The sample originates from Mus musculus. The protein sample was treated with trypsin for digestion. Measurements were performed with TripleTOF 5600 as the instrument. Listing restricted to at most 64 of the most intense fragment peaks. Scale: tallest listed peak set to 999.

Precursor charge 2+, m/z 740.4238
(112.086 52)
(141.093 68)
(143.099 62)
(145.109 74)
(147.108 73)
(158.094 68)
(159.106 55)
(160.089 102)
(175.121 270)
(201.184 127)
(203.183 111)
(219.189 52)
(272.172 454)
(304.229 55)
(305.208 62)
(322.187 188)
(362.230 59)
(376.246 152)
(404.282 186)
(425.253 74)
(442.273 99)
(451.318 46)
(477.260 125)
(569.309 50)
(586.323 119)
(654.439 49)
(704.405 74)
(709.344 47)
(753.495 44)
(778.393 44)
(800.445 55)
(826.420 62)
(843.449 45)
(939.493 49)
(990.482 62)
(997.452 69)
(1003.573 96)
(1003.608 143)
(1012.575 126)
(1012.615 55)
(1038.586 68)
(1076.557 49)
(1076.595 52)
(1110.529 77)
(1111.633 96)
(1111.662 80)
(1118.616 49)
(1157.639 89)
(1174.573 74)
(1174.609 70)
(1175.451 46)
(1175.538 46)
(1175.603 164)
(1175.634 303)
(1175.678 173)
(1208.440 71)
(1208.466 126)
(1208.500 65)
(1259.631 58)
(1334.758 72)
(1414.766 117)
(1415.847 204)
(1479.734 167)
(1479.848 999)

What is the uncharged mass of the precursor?
It is 1478.833 Da, since (m/z − 1.00728) × 2 gives that value.

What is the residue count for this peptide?
It contains 11 residues.

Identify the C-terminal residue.
Arginine, i.e. R.

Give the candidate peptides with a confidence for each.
{"(itraq8)-GDYSVLVPGLR": "99%"}

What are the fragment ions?
ion	m/z
Imm-R-NH3	112.086
y1-NH3+	158.094
y1+	175.121
b1+	362.230
y4-NH3+	425.253
y4+	442.273
b2+	477.260
y6+	654.439
b4-H2O+	709.344
y7+	753.495
b5+	826.420
b6+	939.493
y9+	1003.608
b7+	1038.586
y10+	1118.616
parent+	1479.848

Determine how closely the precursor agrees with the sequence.
From the calculated m/z, 740.4273, an error of -4.7 ppm follows.